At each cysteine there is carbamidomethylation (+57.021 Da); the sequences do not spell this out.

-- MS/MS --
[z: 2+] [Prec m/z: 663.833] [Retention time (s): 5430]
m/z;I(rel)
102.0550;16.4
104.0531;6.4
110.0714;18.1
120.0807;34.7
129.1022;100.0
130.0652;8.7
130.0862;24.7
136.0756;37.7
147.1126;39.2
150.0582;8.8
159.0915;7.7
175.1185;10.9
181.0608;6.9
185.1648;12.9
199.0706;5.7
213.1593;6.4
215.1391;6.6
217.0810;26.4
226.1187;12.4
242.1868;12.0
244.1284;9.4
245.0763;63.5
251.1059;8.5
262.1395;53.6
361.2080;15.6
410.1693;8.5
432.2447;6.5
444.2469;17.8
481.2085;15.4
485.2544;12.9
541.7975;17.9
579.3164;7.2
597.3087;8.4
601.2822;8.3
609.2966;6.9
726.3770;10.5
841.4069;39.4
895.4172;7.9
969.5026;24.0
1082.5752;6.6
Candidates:
1. DELKDFFAVDK (prob. 99%)
Calculated monoisotopic mass: 1325.6503 Da
Bond coverage: 9 of 10
Organism: Homo sapiens
Precursor neutral mass: 1325.651 Da
Stretches of unproven order: D1-E2
Interpreted peaks:
102.06 immonium E
120.08 immonium F
129.10 y1-H2O+
130.09 y1-NH3+
147.11 y1+
217.08 a2+
242.19 internal LK
244.13 y2-H2O+
245.08 b2+
262.14 y2+
361.21 y3+
410.17 internal DFF
432.24 y4+
481.21 internal DFFA
485.25 y8++
541.80 y9++
579.32 y5+
597.31 y10-H2O++
601.28 b5+
726.38 y6+
841.41 y7+
895.42 b7+
969.50 y8+

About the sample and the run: The material is from Homo sapiens. Experimental condition: strain: LoVo. Cleavage enzyme: trypsin. Ion dissociation was performed by HCD.